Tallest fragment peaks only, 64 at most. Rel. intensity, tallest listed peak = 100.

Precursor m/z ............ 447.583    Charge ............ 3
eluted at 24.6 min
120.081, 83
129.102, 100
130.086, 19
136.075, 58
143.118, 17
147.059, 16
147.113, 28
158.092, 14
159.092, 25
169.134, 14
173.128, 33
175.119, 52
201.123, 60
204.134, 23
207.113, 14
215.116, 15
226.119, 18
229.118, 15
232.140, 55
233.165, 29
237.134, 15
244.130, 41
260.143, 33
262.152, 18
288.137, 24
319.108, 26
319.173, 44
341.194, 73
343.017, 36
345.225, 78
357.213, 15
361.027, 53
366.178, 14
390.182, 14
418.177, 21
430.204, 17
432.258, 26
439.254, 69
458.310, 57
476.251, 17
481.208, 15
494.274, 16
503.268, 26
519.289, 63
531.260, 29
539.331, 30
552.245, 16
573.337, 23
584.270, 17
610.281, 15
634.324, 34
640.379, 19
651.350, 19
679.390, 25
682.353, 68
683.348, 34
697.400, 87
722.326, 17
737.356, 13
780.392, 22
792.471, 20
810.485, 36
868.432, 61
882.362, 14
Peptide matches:
- LC[Propionamide]SGVLGTVVHGK (confidence 75%)
- something else (confidence 25%)
Peak annotations: 129.102 = y1-H2O, 130.086 = y1-NH3, 147.113 = y1, 204.134 = y2, 226.119 = int(SGV-H2O), 244.130 = int(SGV), 260.143 = a2, 288.137 = b2, 319.108 = int(C[Propionamide]SG), 341.194 = y3, 357.213 = int(SGVL), 418.177 = int(C[Propionamide]SGV), 503.268 = a5, 531.260 = b5, 539.331 = y5, 640.379 = y6, 679.390 = y7-H2O, 697.400 = y7, 792.471 = y8-H2O, 810.485 = y8

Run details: The sample material stems from Homo sapiens. The sample: strain: HEK-293T; material: cells; genotype: Flag empty vector; treatment: anti-Flag immunoprecipitation; time: 48 h after transfection; extract: Flag M2-agarose pull-down, SDS-PAGE. Digestion of the proteins employed trypsin. Note that the data were acquired on Orbitrap Fusion Lumos with HCD fragmentation.